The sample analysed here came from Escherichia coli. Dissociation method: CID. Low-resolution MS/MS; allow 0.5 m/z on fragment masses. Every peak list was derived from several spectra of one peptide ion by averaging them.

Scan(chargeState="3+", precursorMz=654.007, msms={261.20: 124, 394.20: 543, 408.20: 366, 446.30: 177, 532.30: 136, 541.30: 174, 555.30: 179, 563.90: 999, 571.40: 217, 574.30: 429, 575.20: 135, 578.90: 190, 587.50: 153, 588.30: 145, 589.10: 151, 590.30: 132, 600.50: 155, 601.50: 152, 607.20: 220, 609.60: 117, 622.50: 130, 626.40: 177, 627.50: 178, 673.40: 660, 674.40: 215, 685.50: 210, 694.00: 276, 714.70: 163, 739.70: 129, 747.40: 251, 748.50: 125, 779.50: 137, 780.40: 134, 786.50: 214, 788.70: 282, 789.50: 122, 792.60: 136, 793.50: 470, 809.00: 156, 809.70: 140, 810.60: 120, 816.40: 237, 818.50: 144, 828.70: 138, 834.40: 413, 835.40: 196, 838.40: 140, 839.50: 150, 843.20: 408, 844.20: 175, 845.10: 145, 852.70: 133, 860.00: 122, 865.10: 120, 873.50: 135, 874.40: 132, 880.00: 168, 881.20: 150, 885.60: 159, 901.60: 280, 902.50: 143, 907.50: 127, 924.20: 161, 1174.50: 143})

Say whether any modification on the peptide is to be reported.
Yes, oxidation on M5.

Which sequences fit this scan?
TALVM[+15.9949]GSASPQDLVQAVEK [99%]

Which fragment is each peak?
y4: 446.30
y5: 574.30
y6: 673.40
y7: 786.50
y7++: 394.20
y8: 901.60
y10++: 563.90
y15++: 788.70
y16++: 838.40
b5: 532.30
b8: 747.40
b9: 834.40
b12: 1174.50
b14++: 694.00
b16++: 793.50
b17++: 843.20
b18++: 907.50
b9-H2O: 816.40
b12-H2O++: 578.90
y5 M+1: 575.20
y6 M+1: 674.40
b8 M+1: 748.50
b9 M+1: 835.40
y8 M+1: 902.50

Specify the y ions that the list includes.
y4, y5, y6, y7, y8, y10, y15 and y16.

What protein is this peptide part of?
Copper-exporting P-type ATPase (copA, Q59385), residues 138 to 156.